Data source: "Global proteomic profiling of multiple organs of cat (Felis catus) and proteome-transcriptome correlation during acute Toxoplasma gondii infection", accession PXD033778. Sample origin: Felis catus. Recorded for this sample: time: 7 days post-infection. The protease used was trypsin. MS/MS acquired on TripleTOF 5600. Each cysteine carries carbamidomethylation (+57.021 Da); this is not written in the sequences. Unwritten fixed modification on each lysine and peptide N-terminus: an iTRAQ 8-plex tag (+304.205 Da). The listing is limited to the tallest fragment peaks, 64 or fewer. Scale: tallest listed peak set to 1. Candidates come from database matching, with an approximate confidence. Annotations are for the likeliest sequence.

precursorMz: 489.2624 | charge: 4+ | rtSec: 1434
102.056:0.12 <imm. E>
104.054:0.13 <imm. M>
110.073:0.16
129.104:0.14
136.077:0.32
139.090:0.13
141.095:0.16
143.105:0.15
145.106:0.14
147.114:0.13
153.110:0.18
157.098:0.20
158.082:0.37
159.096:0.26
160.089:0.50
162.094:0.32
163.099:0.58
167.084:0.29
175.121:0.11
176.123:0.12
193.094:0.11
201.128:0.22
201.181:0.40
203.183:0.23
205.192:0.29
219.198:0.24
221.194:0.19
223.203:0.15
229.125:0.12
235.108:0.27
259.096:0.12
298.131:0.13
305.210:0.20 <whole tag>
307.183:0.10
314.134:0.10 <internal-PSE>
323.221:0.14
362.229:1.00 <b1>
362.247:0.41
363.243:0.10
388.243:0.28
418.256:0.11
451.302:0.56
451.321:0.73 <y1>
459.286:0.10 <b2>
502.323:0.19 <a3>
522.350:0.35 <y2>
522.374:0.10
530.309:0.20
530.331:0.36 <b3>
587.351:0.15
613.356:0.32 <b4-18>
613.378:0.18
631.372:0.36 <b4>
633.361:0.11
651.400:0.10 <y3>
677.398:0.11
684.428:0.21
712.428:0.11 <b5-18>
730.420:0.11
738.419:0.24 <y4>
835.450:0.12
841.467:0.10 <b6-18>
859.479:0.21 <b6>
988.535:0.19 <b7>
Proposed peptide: GPATVEEMPSEAK
Posterior probability: 0.99
PTMs: only the fixed ones | Molecular formula: C70[13C]14H140N20[15N]2O28S | Calculated monoisotopic mass: 1953.0339 Da | Mass error: -6.8 ppm | Explained intensity: 33% | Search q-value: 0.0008 | Order not fixed by the main ion series: V5-E6, M8-P9